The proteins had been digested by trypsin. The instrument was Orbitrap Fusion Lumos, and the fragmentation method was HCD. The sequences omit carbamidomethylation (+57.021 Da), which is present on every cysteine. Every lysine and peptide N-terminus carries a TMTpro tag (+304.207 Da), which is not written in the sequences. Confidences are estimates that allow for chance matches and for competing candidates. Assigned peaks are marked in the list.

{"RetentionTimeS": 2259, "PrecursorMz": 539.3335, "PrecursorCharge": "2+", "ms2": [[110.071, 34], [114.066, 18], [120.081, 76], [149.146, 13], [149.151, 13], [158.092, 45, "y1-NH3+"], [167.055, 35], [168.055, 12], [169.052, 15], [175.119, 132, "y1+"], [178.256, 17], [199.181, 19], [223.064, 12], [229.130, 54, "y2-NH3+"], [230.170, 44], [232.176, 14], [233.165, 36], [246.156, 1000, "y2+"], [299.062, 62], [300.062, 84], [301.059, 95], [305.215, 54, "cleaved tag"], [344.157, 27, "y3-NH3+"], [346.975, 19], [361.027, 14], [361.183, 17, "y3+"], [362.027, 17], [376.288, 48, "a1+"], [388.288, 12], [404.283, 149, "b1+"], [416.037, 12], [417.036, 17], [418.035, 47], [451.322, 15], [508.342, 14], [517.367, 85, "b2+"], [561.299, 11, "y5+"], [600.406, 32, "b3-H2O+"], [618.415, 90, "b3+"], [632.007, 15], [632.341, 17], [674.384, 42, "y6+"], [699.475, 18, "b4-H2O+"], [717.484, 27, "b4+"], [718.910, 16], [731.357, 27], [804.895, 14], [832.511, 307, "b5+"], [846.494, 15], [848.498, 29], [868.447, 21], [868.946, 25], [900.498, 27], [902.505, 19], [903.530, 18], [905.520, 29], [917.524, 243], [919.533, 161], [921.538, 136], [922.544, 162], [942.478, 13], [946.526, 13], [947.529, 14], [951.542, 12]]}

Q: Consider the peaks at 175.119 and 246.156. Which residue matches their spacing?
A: The distance between the peaks is 71.037, which fits the residue mass of alanine (A), 71.037.

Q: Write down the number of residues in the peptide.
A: Length: 7 residues.

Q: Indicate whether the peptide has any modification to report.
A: Modifications to report: none.

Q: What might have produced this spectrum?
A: VLTVDAR - good, 90%; or VITVDAR - speculative, 10%

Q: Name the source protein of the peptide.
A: sn-1-specific diacylglycerol lipase ABHD11 (Abhd11, Q8K4F5), residues 89 to 95; it is shared, with other genes numbering 2.

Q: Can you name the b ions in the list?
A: b1, b2, b3, b4 and b5.